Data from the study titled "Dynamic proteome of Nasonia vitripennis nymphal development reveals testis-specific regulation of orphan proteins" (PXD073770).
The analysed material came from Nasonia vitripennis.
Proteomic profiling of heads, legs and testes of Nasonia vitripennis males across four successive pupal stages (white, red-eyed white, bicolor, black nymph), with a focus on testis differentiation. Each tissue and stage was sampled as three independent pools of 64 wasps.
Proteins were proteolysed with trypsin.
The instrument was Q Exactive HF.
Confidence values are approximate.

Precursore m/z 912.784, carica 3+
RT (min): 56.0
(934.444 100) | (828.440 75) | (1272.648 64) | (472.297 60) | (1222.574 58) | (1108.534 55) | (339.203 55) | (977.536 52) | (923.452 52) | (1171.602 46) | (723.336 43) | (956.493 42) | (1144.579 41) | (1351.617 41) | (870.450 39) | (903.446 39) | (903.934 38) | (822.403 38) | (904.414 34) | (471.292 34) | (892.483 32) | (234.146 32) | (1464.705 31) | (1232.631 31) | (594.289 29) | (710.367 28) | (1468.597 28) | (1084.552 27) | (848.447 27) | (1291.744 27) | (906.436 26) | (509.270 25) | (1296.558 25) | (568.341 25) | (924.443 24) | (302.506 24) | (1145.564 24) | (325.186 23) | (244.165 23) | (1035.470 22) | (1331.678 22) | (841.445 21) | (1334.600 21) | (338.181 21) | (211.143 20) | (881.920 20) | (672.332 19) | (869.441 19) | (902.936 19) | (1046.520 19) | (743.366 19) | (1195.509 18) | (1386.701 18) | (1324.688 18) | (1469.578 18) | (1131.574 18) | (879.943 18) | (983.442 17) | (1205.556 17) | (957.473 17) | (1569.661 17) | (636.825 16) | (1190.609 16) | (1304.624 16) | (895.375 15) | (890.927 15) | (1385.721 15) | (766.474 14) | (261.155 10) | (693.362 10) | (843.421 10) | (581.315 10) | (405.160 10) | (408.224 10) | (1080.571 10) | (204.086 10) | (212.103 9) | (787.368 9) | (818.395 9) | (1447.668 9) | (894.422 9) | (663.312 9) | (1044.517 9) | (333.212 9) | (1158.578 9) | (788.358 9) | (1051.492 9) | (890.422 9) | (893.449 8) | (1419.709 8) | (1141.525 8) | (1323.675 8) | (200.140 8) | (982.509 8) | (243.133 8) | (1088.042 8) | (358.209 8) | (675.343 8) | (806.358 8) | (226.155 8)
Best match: KPAQM[+15.9949]QSFPLQLENGQTVEC[+57.0215]TVSK
Match probability: 0.99
Modifications: oxidation on M5 and carbamidomethylation on C20; Theoretical neutral mass: 2735.3259 Da; Explained intensity: 38%; Protein match: Protein argonaute-1 (A0A7M7Q9H8); Residues: 317-340; Taxon: Nasonia vitripennis; Order not fixed by the main ion series: A3-S7, P9-L10, C20-T21, S23-K24
Peak assignments: 226.16 b2, 234.15 y2, 333.21 y3, 339.20 int(PLQ), 408.22 b4-NH3, 594.29 y5, 636.83 b11++, 693.36 b12++, 723.34 y6, 787.37 b7, 788.36 y14-NH3++, 822.40 y7, 843.42 b15++, 870.45 b8-CH4SO, 893.45 y16-NH3++, 906.44 y8-NH3, 923.45 y8, 934.44 b8, 1051.49 y9, 1108.53 y10, 1144.58 b10, 1205.56 y11-NH3, 1222.57 y11, 1272.65 b11, 1304.62 y23++, 1334.60 y12-NH3, 1351.62 y12, 1385.72 b12, 1447.67 y13-NH3, 1464.71 y13